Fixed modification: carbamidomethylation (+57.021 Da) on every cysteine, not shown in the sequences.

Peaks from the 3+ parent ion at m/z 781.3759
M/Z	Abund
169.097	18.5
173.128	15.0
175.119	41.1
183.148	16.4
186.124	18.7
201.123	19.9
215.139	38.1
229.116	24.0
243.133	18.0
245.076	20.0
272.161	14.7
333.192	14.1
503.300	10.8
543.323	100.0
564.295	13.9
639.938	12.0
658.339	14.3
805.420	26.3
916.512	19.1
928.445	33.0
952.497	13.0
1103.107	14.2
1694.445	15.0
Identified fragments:
175.119	y1 +R
333.192	y3 +TG
543.323	y5 +PL
272.161	y5(2+)
658.339	y6 +D
805.420	y7 +F
952.497	y8 +F
229.116	b2 +VE
201.123	a2
215.139	int. LT
243.133	int. EL
245.076	int. DE
Candidate: VELFDDEVDSLQFFDPLTGR 90%
PTMs: none
Elemental formula: C106H156N24O36
Calculated monoisotopic mass: 2341.1114 Da
Matched intensity: 65%
From protein: UvrABC system protein B (uvrB, Q1LPM1)
Residues: 233-252
Species: Cupriavidus metallidurans
Residues the ladder does not order: V1-E2, L3-Q12, P16-L17, T18-G19

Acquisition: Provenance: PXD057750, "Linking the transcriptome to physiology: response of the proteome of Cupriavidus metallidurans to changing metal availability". The sample under study is from Cupriavidus metallidurans CH34. Sample details: medium: Tris-buffered mineral salt medium with sodium gluconate. Digestion protease: trypsin. Instrument: Orbitrap Exploris 480 (fragmentation by HCD).